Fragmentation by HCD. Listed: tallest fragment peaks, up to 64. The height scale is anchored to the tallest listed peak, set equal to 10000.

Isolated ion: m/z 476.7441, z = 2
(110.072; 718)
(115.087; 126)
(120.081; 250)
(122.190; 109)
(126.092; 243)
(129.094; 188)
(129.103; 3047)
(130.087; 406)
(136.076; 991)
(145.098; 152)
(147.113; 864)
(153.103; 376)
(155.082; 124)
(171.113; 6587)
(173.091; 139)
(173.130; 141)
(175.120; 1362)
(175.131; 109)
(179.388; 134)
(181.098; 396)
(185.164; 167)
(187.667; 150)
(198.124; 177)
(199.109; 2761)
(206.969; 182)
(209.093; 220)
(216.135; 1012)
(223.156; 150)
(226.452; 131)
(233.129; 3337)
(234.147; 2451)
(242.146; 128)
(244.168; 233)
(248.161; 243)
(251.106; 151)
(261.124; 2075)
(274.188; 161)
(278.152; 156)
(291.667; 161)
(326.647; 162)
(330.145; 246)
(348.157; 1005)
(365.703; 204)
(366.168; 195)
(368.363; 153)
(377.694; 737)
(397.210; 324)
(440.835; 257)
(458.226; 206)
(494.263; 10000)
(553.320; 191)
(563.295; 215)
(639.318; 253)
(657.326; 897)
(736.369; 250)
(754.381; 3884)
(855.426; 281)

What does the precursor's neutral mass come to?
The m/z less the proton mass (1.00728), all multiplied by 2, is 951.474 Da.

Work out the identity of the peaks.
129.103 → y1-H2O
130.087 → y1-NH3
136.076 → immonium Y
147.113 → y1
171.113 → a2
181.098 → b2-H2O
199.109 → b2
216.135 → y2-H2O
233.129 → PY-CO internal
234.147 → y2
251.106 → YS internal
261.124 → PY internal
278.152 → b3-H2O
330.145 → PYS-H2O internal
348.157 → PYS internal
377.694 → y6 2+
397.210 → y3
494.263 → y4
639.318 → y5-H2O
657.326 → y5
736.369 → y6-H2O
754.381 → y6
855.426 → y7

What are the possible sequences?
- PTPYPYSK: very strong, 99%

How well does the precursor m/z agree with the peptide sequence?
Calculated m/z: 476.7424; error: +3.6 ppm.

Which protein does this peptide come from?
3 beta-hydroxysteroid dehydrogenase/Delta 5-->4-isomerase type 2 (HSD3B2, P26439), residues 151 to 158.